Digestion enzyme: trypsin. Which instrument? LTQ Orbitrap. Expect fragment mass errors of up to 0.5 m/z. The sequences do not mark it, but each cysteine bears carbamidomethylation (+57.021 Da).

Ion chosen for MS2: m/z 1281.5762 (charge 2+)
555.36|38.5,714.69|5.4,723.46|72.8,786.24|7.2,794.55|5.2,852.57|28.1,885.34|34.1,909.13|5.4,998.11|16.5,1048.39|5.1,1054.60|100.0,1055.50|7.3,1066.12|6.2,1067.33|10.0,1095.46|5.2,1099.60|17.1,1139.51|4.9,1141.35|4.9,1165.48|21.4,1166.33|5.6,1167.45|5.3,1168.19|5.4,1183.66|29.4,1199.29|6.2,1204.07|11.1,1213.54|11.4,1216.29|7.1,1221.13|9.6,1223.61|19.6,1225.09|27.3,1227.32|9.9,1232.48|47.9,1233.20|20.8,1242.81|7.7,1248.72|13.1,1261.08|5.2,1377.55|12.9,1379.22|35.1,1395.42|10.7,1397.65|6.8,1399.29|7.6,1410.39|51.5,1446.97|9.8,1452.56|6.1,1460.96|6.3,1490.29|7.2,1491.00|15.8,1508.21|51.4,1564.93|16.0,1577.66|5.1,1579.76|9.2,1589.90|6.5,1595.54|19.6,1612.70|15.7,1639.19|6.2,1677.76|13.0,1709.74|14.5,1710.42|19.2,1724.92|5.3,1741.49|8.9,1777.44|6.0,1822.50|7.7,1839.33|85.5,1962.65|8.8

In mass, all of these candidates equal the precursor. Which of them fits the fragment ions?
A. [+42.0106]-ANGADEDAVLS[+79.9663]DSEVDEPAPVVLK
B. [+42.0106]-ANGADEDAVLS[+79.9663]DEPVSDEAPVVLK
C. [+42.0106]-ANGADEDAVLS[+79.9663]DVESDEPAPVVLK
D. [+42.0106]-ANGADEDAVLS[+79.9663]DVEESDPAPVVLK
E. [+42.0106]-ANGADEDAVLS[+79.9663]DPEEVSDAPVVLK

C, i.e. [+42.0106]-ANGADEDAVLS[+79.9663]DVESDEPAPVVLK. Count of matched b and y ions: 18 for A, 12 for B, 21 for C, 19 for D and 13 for E.

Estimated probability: 0.99
Marked peaks:
mz,ion
555.36,y5
723.46,y7 +PA
852.57,y8 +E
1054.60,y10 +SD
1183.66,y11 +E
1397.65,y13 +DV
1564.93,y14 +S[+79.9663]
1677.76,y15 +L
1962.65,y18 +DAV
1139.51,y21(2+) +ADE
1168.19,y22(2+) +G
1225.09,y23(2+) +N
786.24,b8
885.34,b9 +V
1165.48,b11 +LS[+79.9663]
1379.22,b13 +DV
1595.54,b15 +ES
1710.42,b16 +D
1579.76,y15-H3PO4
1067.33,b11-H3PO4
1410.39,b14-H3PO4
1577.66,b15-H2O
1612.70,b16-H3PO4
1741.49,b17-H3PO4
1822.50,b17-NH3
1232.48,p-H3PO4(2+)
1055.50,y10 iso1
1166.33,b11 iso1